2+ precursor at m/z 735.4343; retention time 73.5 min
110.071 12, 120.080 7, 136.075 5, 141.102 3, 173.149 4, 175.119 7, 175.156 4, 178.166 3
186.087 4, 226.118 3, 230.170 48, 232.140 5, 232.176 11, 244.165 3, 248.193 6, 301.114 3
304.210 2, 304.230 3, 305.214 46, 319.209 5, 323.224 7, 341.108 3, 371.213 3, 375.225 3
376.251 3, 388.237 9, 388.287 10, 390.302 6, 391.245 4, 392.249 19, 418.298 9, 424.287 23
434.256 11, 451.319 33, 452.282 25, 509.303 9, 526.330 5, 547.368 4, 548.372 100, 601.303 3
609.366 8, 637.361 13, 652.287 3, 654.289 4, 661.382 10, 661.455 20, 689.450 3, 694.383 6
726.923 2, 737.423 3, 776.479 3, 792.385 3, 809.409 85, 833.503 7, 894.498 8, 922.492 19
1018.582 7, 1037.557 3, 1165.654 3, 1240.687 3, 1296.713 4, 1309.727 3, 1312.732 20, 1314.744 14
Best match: (+304.21)-FGQGDLPK(+304.21)
Certainty: confident, 99%
PTMs: a TMTpro tag on the N-terminus and a TMTpro tag on K8
Formula: C55[13C]14H110N12[15N]4O18
Calculated mass: 1468.8535 Da
Intensity explained: 59%
Measured neutral mass: 1468.854 Da
Stretches of unproven order: none
Peaks accounted for:
110.071 12 [none], 120.080 7 [F immonium], 136.075 5 [none], 141.102 3 [none], 173.149 4 [none], 175.119 7 [none], 175.156 4 [none], 178.166 3 [none]
186.087 4 [internal-GQ], 226.118 3 [none], 230.170 48 [none], 232.140 5 [none], 232.176 11 [none], 244.165 3 [none], 248.193 6 [none], 301.114 3 [internal-QGD]
304.210 2 [none], 304.230 3 [none], 305.214 46 [cleaved tag], 319.209 5 [none], 323.224 7 [none], 341.108 3 [none], 371.213 3 [none], 375.225 3 [none]
376.251 3 [none], 388.237 9 [none], 388.287 10 [none], 390.302 6 [none], 391.245 4 [none], 392.249 19 [none], 418.298 9 [none], 424.287 23 [a1]
434.256 11 [none], 451.319 33 [y1], 452.282 25 [b1], 509.303 9 [b2], 526.330 5 [none], 547.368 4 [none], 548.372 100 [y2], 601.303 3 [none]
609.366 8 [a3], 637.361 13 [b3], 652.287 3 [none], 654.289 4 [none], 661.382 10 [none], 661.455 20 [y3], 689.450 3 [none], 694.383 6 [b4]
726.923 2 [prec-NH3^2], 737.423 3 [none], 776.479 3 [y4], 792.385 3 [b5-NH3], 809.409 85 [b5], 833.503 7 [y5], 894.498 8 [a6], 922.492 19 [b6]
1018.582 7 [y7], 1037.557 3 [none], 1165.654 3 [none], 1240.687 3 [none], 1296.713 4 [none], 1309.727 3 [none], 1312.732 20 [none], 1314.744 14 [none]

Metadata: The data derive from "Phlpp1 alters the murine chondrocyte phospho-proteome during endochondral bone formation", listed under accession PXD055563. The material is from Mus musculus. Conditions of this sample: material: chondrocytes; extract: total protein (unenriched); fraction: 10. Enzyme: trypsin. The instrument used was Orbitrap Fusion Lumos.